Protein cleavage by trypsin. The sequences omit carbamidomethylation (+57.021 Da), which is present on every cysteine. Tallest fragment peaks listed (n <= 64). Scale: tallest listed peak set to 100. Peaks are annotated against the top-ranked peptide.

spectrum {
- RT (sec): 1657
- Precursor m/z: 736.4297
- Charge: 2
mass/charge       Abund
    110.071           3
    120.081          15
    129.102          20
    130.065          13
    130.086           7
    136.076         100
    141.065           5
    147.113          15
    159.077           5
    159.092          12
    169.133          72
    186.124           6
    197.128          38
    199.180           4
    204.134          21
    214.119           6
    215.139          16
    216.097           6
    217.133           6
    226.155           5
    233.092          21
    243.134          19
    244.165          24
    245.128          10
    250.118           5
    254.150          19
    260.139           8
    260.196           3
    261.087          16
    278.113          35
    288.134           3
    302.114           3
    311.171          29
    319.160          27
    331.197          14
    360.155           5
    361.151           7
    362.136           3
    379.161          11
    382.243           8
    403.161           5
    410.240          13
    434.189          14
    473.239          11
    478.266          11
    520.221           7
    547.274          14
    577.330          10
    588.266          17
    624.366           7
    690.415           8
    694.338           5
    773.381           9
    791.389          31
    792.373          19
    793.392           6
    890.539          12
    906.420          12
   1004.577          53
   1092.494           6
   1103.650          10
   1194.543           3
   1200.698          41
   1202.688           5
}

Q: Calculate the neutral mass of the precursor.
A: 1470.845 Da; that is (m/z − 1.00728) times 2.

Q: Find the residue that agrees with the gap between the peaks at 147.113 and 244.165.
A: Observed difference: 97.052. Matching residue: proline (P). Residue mass: 97.053.

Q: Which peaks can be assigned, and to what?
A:
| m/z | ion |
|---|---|
| 147.113 | y1 |
| 244.165 | y2 |
| 331.197 | y3 |
| 478.266 | y4 |
| 577.330 | y5 |
| 690.415 | y6 |
| 890.539 | y8 |
| 1004.577 | y9 |
| 1103.650 | y10 |
| 1200.698 | y11 |
| 159.077 | b2 |
| 129.102 | y1-H2O |
| 130.086 | y1-NH3 |
| 226.155 | y2-H2O |
| 141.065 | b2-H2O |
| 254.150 | b3-H2O |
| 311.171 | int(PVN) |
| 410.240 | int(PVNV) |
| 624.366 | int(PVNVTL) |
| 120.081 | Imm-F |

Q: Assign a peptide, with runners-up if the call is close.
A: ASIPVNVTLVFSPK
Match confidence: 99%

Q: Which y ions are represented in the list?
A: y1, y2, y3, y4, y5, y6, y8, y9, y10 and y11.

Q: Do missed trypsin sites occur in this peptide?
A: No missed sites.